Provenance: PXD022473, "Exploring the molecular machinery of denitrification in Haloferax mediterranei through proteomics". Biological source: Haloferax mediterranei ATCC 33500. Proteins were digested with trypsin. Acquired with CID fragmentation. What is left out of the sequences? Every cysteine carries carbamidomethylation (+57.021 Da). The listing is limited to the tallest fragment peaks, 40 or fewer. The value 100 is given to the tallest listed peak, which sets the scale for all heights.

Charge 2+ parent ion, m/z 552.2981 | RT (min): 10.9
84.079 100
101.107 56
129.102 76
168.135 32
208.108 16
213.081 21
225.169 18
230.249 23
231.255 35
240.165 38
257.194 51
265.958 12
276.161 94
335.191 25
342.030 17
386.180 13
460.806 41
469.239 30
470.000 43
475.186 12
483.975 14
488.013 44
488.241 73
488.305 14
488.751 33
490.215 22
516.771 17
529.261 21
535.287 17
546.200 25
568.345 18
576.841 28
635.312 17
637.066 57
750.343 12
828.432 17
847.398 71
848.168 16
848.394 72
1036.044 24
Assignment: KKPDVMETR
Match confidence: 99%
Mods: none
Formula: C46H82N14O15S
Error: +1.1 ppm
Backbone bonds with an ion: 6 of 8
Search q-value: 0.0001
Protein: Large ribosomal subunit protein uL3 (rplC, I3R7Q9)
Measured neutral mass: 1102.582 Da
Order not shown by the fragments: M6-E7, T8-R9
Matched peaks: 276.16 -> y(2) | 635.31 -> y(5) | 750.34 -> y(6) | 847.40 -> y(7) | 488.24 -> y(8)²⁺ | 257.19 -> b(2) | 568.35 -> b(5) | 828.43 -> b(7) | 240.17 -> b(2)-NH3 | 101.11 -> a(1) | 475.19 -> DVME internal | 848.39 -> y(7) 13C